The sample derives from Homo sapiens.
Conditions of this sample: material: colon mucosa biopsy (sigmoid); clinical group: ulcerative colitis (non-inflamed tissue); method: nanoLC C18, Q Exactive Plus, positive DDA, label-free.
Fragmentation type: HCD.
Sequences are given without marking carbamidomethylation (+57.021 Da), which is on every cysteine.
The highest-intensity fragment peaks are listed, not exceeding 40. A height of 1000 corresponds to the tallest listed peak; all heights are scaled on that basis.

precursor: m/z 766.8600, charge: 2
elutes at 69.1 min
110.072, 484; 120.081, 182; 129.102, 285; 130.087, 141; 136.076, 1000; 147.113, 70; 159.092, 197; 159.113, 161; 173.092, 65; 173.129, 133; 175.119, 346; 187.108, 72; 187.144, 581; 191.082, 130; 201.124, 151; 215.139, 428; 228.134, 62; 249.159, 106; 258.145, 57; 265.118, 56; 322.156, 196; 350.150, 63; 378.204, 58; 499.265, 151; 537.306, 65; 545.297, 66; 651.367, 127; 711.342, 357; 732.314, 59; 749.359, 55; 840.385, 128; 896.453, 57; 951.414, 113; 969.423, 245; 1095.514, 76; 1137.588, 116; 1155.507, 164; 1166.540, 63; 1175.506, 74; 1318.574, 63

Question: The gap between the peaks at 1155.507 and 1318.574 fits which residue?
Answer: The gap amounts to 163.067; the matching residue is tyrosine (Y) at residue mass 163.063.

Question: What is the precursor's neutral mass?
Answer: 1531.705 Da [(m/z − 1.00728) × 2].

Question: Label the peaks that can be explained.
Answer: imm(H) = 110.072; y1-H2O = 129.102; y1-NH3 = 130.087; imm(Y) = 136.076; y1 = 147.113; imm(W) = 159.092; a2 = 187.144; b2 = 215.139; int. YW-CO = 322.156; int. YW = 350.150; b3 = 378.204; y5 = 499.265; y7 = 711.342; y8 = 840.385; y9-H2O = 951.414; y9 = 969.423; y10 = 1155.507; y11 = 1318.574

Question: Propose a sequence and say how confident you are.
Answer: TLYWEEPDASGHK (prob. 90%)

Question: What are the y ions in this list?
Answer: y1, y5, y7, y8, y9, y10 and y11.

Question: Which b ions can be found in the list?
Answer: b2 and b3.

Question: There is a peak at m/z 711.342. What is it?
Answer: The peak at m/z 711.342 is y7: the last 7 residues (PDASGHK), charge 1+.

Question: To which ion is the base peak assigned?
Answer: The peak at m/z 136.076 is imm(Y): the immonium ion of tyrosine.